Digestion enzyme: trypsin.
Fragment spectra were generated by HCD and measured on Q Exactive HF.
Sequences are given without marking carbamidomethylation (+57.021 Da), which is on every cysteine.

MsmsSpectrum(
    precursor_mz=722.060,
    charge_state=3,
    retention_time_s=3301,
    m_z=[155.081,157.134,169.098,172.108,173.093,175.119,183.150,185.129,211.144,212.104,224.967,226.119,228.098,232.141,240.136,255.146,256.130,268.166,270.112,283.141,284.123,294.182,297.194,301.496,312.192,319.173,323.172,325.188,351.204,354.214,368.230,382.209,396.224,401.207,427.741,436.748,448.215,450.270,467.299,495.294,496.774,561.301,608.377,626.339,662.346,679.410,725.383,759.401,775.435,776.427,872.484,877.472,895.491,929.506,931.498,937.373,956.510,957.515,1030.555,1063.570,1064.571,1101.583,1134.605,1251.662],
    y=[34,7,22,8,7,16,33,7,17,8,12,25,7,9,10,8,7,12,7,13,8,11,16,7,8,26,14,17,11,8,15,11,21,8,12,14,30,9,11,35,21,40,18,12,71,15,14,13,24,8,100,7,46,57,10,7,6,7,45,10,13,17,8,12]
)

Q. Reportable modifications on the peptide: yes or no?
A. The answer is no.

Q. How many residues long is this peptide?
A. Peptide length = 23 residues.

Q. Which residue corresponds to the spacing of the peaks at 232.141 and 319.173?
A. Between the peaks lies a gap of 87.032, matching serine (S), for which the residue mass is 87.032.

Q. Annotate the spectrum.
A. 872.484: y8, 662.346: y6, 929.506: y9, 895.491: b10, 1030.555: y10, 561.301: y5, 495.294: b6, 155.081: internal GP, 183.150: internal PL-CO, 448.215: y4, 319.173: y3, 226.119: internal PGA, 775.435: y7, 169.098: internal PA, 396.224: b5, 608.377: b7, 211.144: internal PL, 325.188: b4, 1101.583: y11, 297.194: a4, 175.119: y1, 679.410: b8, 368.230: a5, 436.748: y8++, 283.141: internal GPGA, 1064.571: b12 iso1, 1251.662: y13-H2O, 268.166: b3, 626.339: y13-H2O++, 427.741: y8-H2O++, 294.182: internal PLT-H2O, 467.299: a6, 1063.570: b12, 240.136: internal PAA, 232.141: y2, 212.104: internal GPG, 284.123: internal DPA, 401.207: internal LATD, 312.192: internal PLT, 173.093: internal AT, 185.129: internal LA, 877.472: b10-H2O, 157.134: internal LA-CO, 256.130: internal TGP

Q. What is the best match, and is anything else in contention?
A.
1. LGPGAVLATDPAATGPLTIESGR [99%]

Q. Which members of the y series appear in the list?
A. y1, y2, y3, y4, y5, y6, y7, y8, y9, y10 and y11.

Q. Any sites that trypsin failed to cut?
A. There are none.